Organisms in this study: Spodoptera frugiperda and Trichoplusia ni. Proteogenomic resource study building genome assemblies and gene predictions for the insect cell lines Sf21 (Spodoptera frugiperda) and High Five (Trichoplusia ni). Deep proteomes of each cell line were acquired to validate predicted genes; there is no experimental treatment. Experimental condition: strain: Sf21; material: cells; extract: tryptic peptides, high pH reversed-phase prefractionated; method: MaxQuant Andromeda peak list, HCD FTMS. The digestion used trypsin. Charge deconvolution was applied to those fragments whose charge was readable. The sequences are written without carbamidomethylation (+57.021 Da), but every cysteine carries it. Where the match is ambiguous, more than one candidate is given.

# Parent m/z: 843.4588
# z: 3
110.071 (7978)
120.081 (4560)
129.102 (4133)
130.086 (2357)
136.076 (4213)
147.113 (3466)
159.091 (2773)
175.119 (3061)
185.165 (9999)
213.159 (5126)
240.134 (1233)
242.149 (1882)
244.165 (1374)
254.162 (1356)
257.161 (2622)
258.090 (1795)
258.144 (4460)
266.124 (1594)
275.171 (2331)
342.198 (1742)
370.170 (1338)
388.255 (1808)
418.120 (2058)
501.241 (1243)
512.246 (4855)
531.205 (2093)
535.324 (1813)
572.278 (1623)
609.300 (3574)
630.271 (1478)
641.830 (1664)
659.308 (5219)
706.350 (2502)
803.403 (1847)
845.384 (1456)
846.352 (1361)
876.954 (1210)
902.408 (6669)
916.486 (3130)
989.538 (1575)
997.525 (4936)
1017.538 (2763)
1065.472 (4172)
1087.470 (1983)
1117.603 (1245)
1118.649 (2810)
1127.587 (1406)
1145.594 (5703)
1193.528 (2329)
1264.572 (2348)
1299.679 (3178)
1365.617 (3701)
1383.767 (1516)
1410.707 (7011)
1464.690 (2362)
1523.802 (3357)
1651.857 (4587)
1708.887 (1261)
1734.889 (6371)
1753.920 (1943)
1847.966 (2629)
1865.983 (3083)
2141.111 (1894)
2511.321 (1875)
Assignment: RPEEPPPLTQHQLQTLQFLQK
How sure: high, 99%
Alternatives: none in contention
Modifications: none | Elemental formula: C114H182N32O33 | Error: -0.1 ppm | Backbone bonds with an ion: 18 of 20 | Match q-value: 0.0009 | From protein: Lysine-specific demethylase 6A isoform X1 (LOC118279250, A0A9R0DX30) | Protein's organism: Spodoptera frugiperda | Precursor neutral mass: 2527.355 Da | Order not shown by the fragments: R1-P2
Interpreted peaks: 110.071 immonium H, 120.081 immonium F, 129.102 y1-H2O, 130.086 y1-NH3, 147.113 y1, 242.149 int QL, 254.162 b2, 257.161 y2-H2O, 258.144 y2-NH3, 266.124 int QH, 275.171 y2, 388.255 y3, 512.246 b4, 535.324 y4, 609.300 b5, 641.830 b11^2, 706.350 b6, 803.403 b7, 876.954 b15^2, 916.486 b8, 989.538 a9, 997.525 b17^2, 1017.538 b9, 1117.603 a10, 1118.649 y9, 1145.594 b10, 1383.767 y11, 1410.707 b12, 1523.802 b13, 1651.857 b14, 1734.889 b15-H2O, 1847.966 b16-H2O, 1865.983 b16, 2141.111 b18